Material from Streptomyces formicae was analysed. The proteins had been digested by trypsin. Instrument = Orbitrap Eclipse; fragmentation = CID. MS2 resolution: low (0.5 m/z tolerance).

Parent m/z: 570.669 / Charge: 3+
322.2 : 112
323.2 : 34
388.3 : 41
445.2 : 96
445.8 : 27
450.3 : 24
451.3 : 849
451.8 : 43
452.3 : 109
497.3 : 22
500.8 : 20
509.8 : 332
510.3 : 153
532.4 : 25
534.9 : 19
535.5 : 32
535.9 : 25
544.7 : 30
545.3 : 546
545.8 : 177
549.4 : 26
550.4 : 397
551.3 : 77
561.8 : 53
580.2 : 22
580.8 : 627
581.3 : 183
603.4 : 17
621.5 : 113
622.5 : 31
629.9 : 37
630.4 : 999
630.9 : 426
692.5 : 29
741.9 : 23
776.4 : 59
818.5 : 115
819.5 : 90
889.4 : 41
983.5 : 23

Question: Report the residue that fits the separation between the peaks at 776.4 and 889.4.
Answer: Difference 113.0, in line with leucine or isoleucine (L/I) (residue mass 113.1).

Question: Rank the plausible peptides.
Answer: {"[TMTpro]-NLDEIEAAVK[TMTpro]": 0.99}

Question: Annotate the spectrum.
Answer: 630.4 -> b9^2+, 451.3 -> y1, 580.8 -> b8^2+, 545.3 -> b7^2+, 550.4 -> y2, 509.8 -> b6^2+, 621.5 -> y3, 445.2 -> b5^2+, 551.3 -> y2 isotope, 776.4 -> b4, 889.4 -> b5, 622.5 -> y3 isotope, 692.5 -> y4, 500.8 -> b6-H2O^2+, 603.4 -> y3-H2O

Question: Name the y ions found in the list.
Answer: y1, y2, y3 and y4.

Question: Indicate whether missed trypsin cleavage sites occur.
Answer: It has none.

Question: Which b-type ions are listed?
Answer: b4, b5, b6, b7, b8 and b9.

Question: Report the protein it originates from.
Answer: L-fuco-beta-pyranose dehydrogenase (KY5_5827, A0A291QHC6), residues 117 to 126.